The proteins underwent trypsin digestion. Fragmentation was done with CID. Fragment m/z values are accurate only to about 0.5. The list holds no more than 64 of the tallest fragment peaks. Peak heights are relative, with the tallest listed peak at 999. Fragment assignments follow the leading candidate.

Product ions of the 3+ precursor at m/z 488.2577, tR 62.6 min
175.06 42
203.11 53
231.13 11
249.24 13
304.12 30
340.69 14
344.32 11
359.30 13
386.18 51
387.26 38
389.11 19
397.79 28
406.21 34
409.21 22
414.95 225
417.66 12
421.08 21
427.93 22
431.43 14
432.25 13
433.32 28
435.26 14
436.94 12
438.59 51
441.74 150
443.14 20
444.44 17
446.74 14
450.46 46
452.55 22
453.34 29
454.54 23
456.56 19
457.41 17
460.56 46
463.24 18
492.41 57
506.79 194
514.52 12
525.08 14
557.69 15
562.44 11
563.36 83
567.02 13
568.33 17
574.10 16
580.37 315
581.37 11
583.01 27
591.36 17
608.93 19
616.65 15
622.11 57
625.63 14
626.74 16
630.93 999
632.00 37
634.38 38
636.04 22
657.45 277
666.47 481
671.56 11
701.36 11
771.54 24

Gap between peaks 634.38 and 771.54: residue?
Measured gap 137.16 versus residue mass 137.06: a match to histidine (H).

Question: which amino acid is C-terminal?
Arginine, written R.

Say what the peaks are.
y_4 (492.41), y_5 +A (563.36), y_6 +A (634.38), y_7 +H (771.54), y_7²⁺ (386.18), y_8²⁺ +Q (450.46), y_9²⁺ +L (506.79), y_10²⁺ +F (580.37), y_11²⁺ +T (630.93), y_12²⁺ +A (666.47), b_2 +MA (203.11), b_3 +T (304.12), y_12-H2O²⁺ (657.45), y_11-H2O³⁺ or b_7²⁺ (414.95), b_8-H2O²⁺ or y_8-NH3²⁺ (441.74)

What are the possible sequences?
  MATFLQHAAGFLR (99%)

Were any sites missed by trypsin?
The peptide contains none.

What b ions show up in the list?
b2 and b3.

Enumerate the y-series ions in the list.
y4, y5, y6, y7, y8, y9, y10, y11 and y12.